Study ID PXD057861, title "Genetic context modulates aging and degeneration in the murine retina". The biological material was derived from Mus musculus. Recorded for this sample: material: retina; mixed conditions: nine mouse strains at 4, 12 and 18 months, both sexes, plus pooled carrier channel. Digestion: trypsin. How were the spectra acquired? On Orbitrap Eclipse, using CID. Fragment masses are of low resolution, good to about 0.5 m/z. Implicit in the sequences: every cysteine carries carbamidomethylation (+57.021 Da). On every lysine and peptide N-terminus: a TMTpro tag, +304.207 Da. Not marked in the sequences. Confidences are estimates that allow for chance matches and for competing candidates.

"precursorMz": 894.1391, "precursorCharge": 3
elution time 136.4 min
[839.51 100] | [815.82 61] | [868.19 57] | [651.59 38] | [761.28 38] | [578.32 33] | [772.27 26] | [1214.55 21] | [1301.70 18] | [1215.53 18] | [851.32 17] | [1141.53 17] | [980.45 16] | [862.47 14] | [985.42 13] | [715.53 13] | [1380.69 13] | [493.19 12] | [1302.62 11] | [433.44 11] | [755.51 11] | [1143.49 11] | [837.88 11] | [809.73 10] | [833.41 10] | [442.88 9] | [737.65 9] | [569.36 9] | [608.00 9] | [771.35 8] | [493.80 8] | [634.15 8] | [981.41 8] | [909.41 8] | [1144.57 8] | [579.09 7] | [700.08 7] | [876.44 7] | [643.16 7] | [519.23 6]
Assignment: QPLQITSTQPACAAPVELAYAF
Posterior probability: 90%
Modifications: only the fixed ones | Elemental formula: C115[13C]7H191N27[15N]2O36S | Monoisotopic mass: 2679.3903 Da | Precursor mass error: +1.9 ppm | Explained intensity: 37% | Bond coverage: 11 of 21 | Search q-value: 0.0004 | Source protein: NHL repeat-containing protein 2 (Nhlrc2, Q8BZW8) | Species: Mus musculus
Fragment matches: y8 at 909.41; y9 at 980.45; b1 at 433.44; b3 at 643.16; b4 at 771.35; b5++ at 442.88; b6 at 985.42; b9 at 1301.70; b9++ at 651.59; b10++ at 700.08; b12++ at 815.82; b13++ at 851.32; b19++ at 1141.53; b10-H2O at 1380.69; y9 isotope at 981.41; b9 isotope at 1302.62